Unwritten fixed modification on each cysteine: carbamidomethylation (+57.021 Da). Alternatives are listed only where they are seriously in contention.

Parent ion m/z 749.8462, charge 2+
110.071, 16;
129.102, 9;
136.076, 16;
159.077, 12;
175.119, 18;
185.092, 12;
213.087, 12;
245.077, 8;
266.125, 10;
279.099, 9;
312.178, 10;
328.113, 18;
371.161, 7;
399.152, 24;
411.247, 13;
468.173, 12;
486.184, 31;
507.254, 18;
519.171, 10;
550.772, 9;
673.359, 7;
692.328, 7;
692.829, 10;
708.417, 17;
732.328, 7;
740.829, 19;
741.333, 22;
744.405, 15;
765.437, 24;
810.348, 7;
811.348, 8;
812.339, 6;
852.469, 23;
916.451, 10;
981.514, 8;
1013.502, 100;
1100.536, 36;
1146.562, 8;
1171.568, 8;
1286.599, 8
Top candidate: DPN[+0.9840]ASPGDAGEQAIR
Confidence in the match: firm
Mods: deamidation on N3
Formula: C60H95N19O26
Calculated mass: 1497.6696 Da
Intensity explained: 62%
Backbone bonds with an ion: 9 of 14
From protein: Vinculin (Vcl, Q64727)
Order not shown by the fragments: G7-D8, G10-I14
Marked peaks: 1013.502 is y10 | 1100.536 is y11 | 486.184 is b5 | 399.152 is b4 | 741.333 is parent-NH3(2+) | 328.113 is b3 | 175.119 is y1 | 507.254 is y10(2+) | 744.405 is y7 | 185.092 is a2 | 468.173 is b5-H2O | 159.077 is int. AS | 213.087 is b2 | 692.829 is y14(2+) 13C | 916.451 is y9 | 550.772 is y11(2+) | 1286.599 is y13 | 1171.568 is y12 | 692.328 is y14(2+) | 673.359 is y6

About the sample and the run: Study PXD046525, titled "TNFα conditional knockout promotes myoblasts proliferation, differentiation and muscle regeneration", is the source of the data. This sample is of Mus musculus origin. The sample: material: primary myoblasts; genotype: floxed control (Tnf flox); time: 2 days differentiation; extract: cytoplasmic protein fraction. For digestion, trypsin was used. Mass spectrometer: Orbitrap Exploris 480. Fragmentation method: HCD.